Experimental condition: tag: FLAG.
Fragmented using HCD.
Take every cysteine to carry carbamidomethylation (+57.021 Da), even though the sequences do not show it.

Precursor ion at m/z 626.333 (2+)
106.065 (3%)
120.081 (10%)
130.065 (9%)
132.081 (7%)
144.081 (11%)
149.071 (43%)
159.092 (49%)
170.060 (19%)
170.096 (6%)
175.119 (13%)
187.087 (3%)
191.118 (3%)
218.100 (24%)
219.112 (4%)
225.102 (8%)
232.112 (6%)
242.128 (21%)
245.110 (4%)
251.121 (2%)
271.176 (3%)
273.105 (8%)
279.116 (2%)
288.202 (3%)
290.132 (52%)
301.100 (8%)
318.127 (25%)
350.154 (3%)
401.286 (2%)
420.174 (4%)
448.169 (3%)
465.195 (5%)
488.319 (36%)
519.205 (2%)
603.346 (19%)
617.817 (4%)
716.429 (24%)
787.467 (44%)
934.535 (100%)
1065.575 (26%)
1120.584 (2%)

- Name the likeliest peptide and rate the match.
  - WMFALDSIIR | near certain

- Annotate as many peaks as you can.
  imm F at 120.081, imm W at 159.092, y1+ at 175.119, internal-FA-CO at 191.118, internal-FA at 219.112, internal-MF-CO at 251.121, y2-NH3+ at 271.176, internal-MF at 279.116, y2+ at 288.202, a2+ at 290.132, b2+ at 318.127, internal-MFA at 350.154, y3+ at 401.286, b3+ at 465.195, y4+ at 488.319, y5+ at 603.346, precursor-NH3++ at 617.817, y6+ at 716.429, y7+ at 787.467, y8+ at 934.535, y9+ at 1065.575

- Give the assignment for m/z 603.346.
  The ion observed at m/z 603.346 is y5+. It represents the last 5 residues (DSIIR), charge 1+.

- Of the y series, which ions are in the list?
  y1, y2, y3, y4, y5, y6, y7, y8 and y9.

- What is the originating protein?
  Mitogen-activated protein kinase kinase kinase 5 (MAP3K5, Q99683), residues 1151 to 1160.